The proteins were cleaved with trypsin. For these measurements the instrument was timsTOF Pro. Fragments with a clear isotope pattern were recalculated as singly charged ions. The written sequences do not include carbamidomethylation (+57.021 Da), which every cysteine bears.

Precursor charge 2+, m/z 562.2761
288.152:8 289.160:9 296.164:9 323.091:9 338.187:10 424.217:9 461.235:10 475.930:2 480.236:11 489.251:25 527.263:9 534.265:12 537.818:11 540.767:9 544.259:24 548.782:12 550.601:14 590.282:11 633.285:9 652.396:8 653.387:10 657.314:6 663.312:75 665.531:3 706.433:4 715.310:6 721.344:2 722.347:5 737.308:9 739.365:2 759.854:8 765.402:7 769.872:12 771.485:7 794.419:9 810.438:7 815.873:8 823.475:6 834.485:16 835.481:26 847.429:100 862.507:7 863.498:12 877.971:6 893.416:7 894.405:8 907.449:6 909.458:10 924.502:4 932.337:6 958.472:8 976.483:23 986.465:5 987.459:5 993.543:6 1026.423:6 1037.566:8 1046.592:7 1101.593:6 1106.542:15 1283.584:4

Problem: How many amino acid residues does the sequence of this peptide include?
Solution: 8 residues in total.

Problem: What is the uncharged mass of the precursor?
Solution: The m/z less the proton mass (1.00728), all multiplied by 2, is 1122.538 Da.

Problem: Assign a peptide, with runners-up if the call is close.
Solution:
1. FEK(prop)EMIDR - highly likely, 90%

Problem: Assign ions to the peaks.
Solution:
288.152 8 ?
289.160 9 ?
296.164 9 ?
323.091 9 ?
338.187 10 ?
424.217 9 y6^2
461.235 10 b3
475.930 2 ?
480.236 11 ?
489.251 25 ?
527.263 9 ?
534.265 12 y4
537.818 11 ?
540.767 9 ?
544.259 24 ?
548.782 12 ?
550.601 14 ?
590.282 11 b4
633.285 9 ?
652.396 8 ?
653.387 10 ?
657.314 6 ?
663.312 75 y5
665.531 3 ?
706.433 4 ?
715.310 6 ?
721.344 2 ?
722.347 5 ?
737.308 9 ?
739.365 2 ?
759.854 8 ?
765.402 7 ?
769.872 12 ?
771.485 7 ?
794.419 9 ?
810.438 7 ?
815.873 8 ?
823.475 6 ?
834.485 16 ?
835.481 26 ?
847.429 100 y6
862.507 7 ?
863.498 12 ?
877.971 6 ?
893.416 7 ?
894.405 8 ?
907.449 6 ?
909.458 10 ?
924.502 4 ?
932.337 6 ?
958.472 8 y7-18
976.483 23 y7
986.465 5 ?
987.459 5 ?
993.543 6 ?
1026.423 6 ?
1037.566 8 ?
1046.592 7 ?
1101.593 6 ?
1106.542 15 ?
1283.584 4 ?